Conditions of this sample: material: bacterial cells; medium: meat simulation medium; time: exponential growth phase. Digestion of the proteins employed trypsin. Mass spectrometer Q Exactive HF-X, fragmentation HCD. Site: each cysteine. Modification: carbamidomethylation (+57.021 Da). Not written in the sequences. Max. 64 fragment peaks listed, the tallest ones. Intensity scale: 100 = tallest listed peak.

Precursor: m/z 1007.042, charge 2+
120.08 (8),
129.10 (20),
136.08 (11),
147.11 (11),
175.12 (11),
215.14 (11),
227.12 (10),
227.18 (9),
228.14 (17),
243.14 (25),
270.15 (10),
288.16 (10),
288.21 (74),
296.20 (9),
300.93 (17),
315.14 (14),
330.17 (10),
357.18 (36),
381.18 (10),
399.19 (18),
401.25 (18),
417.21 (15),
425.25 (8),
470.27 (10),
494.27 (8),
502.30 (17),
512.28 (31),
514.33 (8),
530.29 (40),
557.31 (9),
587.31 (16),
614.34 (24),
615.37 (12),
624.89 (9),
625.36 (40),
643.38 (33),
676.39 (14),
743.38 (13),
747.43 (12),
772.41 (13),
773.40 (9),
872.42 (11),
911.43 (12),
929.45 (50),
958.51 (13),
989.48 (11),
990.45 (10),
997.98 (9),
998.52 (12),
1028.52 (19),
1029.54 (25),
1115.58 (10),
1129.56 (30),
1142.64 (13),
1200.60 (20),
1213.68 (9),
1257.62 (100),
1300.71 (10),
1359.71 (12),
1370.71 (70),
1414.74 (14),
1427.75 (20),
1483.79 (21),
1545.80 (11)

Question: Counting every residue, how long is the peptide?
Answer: It contains 20 residues.

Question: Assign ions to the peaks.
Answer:
1257.62,y13
288.21,y2
1370.71,y14
929.45,y9
530.29,b5
625.36,b6-H2O
643.38,b6
512.28,b5-H2O
1129.56,y11
243.14,b2
614.34,y6
1483.79,y15
1200.60,y12
1028.52,y10
399.19,b4-H2O
401.25,int SSLI
502.30,a5
417.21,b4
743.38,y7
911.43,y9-H2O
998.52,precursor-NH3(2+)
872.42,y8
175.12,y1
215.14,a2
270.15,int SSL-H2O
288.16,int SSL
330.17,b3
557.31,y5
227.18,int LI

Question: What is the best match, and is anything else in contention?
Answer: LESSLIIGATVGEEGPGDLR, 0.99
Further peaks fit a co-eluting peptide: LNELMNSAIAFHDAVIEK, 2+, precursor 1008.03. Ions: y1 147.11, b2 228.14, b3 357.18, b4 470.27, y8 958.51, y10 1142.64, y11 1213.68, y12 1300.71, y14 1545.80